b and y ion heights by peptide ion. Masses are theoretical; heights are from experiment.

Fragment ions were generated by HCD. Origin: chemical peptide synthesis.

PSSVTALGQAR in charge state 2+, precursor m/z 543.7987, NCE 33
175.119 (100) "y1"
185.092 (250) "b2"
246.156 (20) "y2"
272.124 (230) "b3"
371.193 (110) "b4"
374.215 (20) "y3"
431.236 (240) "y4"
472.240 (20) "b5"
543.277 (100) "b6"
544.320 (520) "y5"
615.357 (300) "y6"
656.361 (10) "b7"
716.405 (1000) "y7"
815.473 (160) "y8"
841.441 (20) "b9"
902.505 (380) "y9"
989.537 (380) "y10"

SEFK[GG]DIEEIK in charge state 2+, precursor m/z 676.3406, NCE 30
147.113 (490) "y1"
217.082 (780) "b2"
260.197 (500) "y2"
364.150 (90) "b3"
389.239 (180) "y3"
494.769 (110) "y7(2+)"
518.282 (260) "y4"
568.303 (1000) "y8(2+)"
606.288 (100) "b4"
631.366 (270) "y5"
632.825 (20) "y9(2+)"
721.315 (60) "b5"
746.393 (850) "y6"
834.399 (60) "b6"
963.442 (40) "b7"
988.531 (420) "y7"
1092.484 (70) "b8"
1135.599 (310) "y8"
1205.568 (30) "b9"

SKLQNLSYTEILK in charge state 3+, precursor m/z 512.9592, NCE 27
147.113 (90) "y1"
216.134 (100) "b2"
260.197 (100) "y2"
286.164 (140) "b5(2+)"
302.189 (40) "y5(2+)"
342.706 (110) "b6(2+)"
373.281 (90) "y3"
383.721 (130) "y6(2+)"
386.222 (150) "b7(2+)"
427.237 (30) "y7(2+)"
457.277 (100) "b4"
483.779 (10) "y8(2+)"
502.324 (150) "y4"
518.277 (10) "b9(2+)"
571.320 (550) "b5"
603.371 (590) "y5"
684.404 (150) "b6"
725.419 (10) "y12(2+)"
766.435 (850) "y6"
771.436 (90) "b7"
853.467 (1000) "y7"
934.499 (20) "b8"
966.551 (40) "y8"
1080.594 (20) "y9"

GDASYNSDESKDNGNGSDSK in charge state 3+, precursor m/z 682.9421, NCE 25
173.056 (140) "b2"
234.145 (140) "y2"
244.093 (180) "b3"
331.125 (120) "b4"
494.188 (70) "b5"
554.747 (90) "y11(2+)"
619.268 (60) "y12(2+)"
664.290 (40) "y7"
676.782 (80) "y13(2+)"
692.268 (40) "b13(2+)"
720.298 (380) "y14(2+)"
777.319 (790) "y15(2+)"
778.333 (210) "y8"
858.851 (1000) "y16(2+)"
893.360 (90) "y9"
902.367 (840) "y17(2+)"
907.341 (80) "b18(2+)"
937.885 (400) "y18(2+)"

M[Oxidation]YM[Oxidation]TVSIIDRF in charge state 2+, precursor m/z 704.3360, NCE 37
166.086 (30) "y1"
311.106 (310) "b2"
322.187 (540) "y2"
437.214 (140) "y3"
458.141 (150) "b3"
550.298 (270) "y4"
559.189 (20) "b4"
663.382 (200) "y5"
750.414 (1000) "y6"
849.483 (430) "y7"
950.531 (630) "y8"
1097.566 (70) "y9"
1260.629 (10) "y10"

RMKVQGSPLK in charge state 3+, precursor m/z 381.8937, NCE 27
147.113 (1000) "y1"
179.128 (20) "y3(2+)"
258.160 (190) "b4(2+)"
260.197 (80) "y2"
288.149 (210) "b2"
315.184 (30) "y6(2+)"
322.189 (20) "b5(2+)"
357.250 (250) "y3"
394.216 (790) "b7(2+)"
416.244 (380) "b3"
442.742 (880) "b8(2+)"
444.282 (80) "y4"
499.284 (600) "b9(2+)"
501.303 (540) "y5"
515.312 (180) "b4"
629.362 (220) "y6"
643.371 (80) "b5"
700.392 (50) "b6"
728.430 (50) "y7"
787.424 (280) "b7"

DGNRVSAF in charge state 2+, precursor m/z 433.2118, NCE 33
166.086 (1000) "y1"
173.056 (30) "b2"
222.104 (20) "b4(2+)"
237.123 (140) "y2"
315.154 (10) "b6(2+)"
324.155 (10) "y3"
443.200 (260) "b4"
542.268 (90) "b5"
579.325 (40) "y5"
629.300 (320) "b6"
693.368 (80) "y6"
700.337 (340) "b7"
750.389 (30) "y7"

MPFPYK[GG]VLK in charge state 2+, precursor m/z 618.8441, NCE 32
147.113 (110) "y1"
229.101 (100) "b2"
260.197 (40) "y2"
359.265 (20) "y3"
376.169 (310) "b3"
431.263 (170) "y6(2+)"
473.222 (20) "b4"
504.797 (110) "y7(2+)"
553.324 (180) "y8(2+)"
601.403 (70) "y4"
764.466 (90) "y5"
861.519 (1000) "y6"
977.491 (30) "b7"
1008.588 (320) "y7"
1090.575 (20) "b8"
1105.641 (210) "y8"

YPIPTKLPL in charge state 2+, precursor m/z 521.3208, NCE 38
132.102 (90) "y1"
229.155 (1000) "y2"
261.123 (760) "b2"
334.721 (250) "y6(2+)"
342.239 (110) "y3"
374.207 (80) "b3"
470.334 (50) "y4"
471.260 (10) "b4"
571.381 (40) "y5"
668.434 (340) "y6"
700.403 (20) "b6"
781.518 (30) "y7"
813.487 (20) "b7"

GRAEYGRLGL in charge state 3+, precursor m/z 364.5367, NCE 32
132.102 (190) "y1"
189.123 (70) "y2"
214.130 (340) "b2"
285.167 (190) "b3"
395.701 (290) "b7(2+)"
414.210 (540) "b4"
452.243 (20) "b8(2+)"
458.309 (60) "y4"
480.754 (110) "b9(2+)"
515.330 (1000) "y5"
577.273 (40) "b5"
634.294 (70) "b6"
678.393 (210) "y6"

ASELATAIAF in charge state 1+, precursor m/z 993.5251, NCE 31
288.119 (765) "b3"
401.203 (1000) "b4"
472.240 (971) "b5"
573.288 (794) "b6"
644.325 (882) "b7"
757.409 (559) "b8"

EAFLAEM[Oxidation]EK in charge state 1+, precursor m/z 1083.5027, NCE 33
147.113 (120) "y1"
201.087 (510) "b2"
276.155 (160) "y2"
348.155 (1000) "b3"
423.191 (840) "y3"
461.239 (380) "b4"
532.277 (450) "b5"
552.233 (410) "y4"
623.271 (690) "y5"
661.319 (320) "b6"
736.355 (270) "y6"
808.355 (60) "b7"
883.423 (180) "y7"
937.397 (50) "b8"